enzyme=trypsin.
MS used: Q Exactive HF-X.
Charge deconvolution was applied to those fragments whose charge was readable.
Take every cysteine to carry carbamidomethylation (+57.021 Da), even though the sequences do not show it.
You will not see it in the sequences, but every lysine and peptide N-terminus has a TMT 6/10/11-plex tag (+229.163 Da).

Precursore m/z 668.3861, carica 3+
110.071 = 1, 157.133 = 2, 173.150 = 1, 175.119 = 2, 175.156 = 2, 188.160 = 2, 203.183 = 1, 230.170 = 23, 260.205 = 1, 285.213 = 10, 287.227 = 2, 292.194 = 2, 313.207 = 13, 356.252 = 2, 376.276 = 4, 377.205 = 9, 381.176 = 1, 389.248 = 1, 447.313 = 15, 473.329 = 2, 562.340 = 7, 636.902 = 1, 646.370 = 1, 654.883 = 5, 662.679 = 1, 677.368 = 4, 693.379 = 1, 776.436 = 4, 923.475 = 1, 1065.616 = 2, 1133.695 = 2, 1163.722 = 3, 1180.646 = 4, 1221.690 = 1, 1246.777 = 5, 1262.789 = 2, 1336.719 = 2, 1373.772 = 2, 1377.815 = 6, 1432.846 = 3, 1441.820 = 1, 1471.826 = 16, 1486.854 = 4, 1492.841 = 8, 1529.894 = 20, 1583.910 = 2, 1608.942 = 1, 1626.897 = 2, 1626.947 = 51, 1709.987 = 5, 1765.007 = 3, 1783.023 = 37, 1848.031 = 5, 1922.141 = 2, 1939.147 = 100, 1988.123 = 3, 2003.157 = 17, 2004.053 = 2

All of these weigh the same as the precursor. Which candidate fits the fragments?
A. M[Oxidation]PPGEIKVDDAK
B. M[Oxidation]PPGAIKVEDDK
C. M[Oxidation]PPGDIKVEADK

M[Oxidation]PPGEIKVDDAK (A). Count the b and y ions that match: 12 for A, 5 for B and 7 for C.

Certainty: 99%
Peak annotations: y11 (1626.947); whole tag (230.170); y10 (1529.894); p (2003.157); y2 (447.313); b1 (377.205); b10-CH4SO (1492.841); y3 (562.340); b9-CH4SO (1377.815); y7 (1246.777); y5 (776.436); y1 (376.276); y4 (677.368); y9 (1432.846); b7-CH4SO (1163.722); y6 (1133.695); b8-CH4SO (1262.789); y11-H2O (1608.942); b5-CH4SO (693.379); internal PPGE (381.176); b9 (1441.820)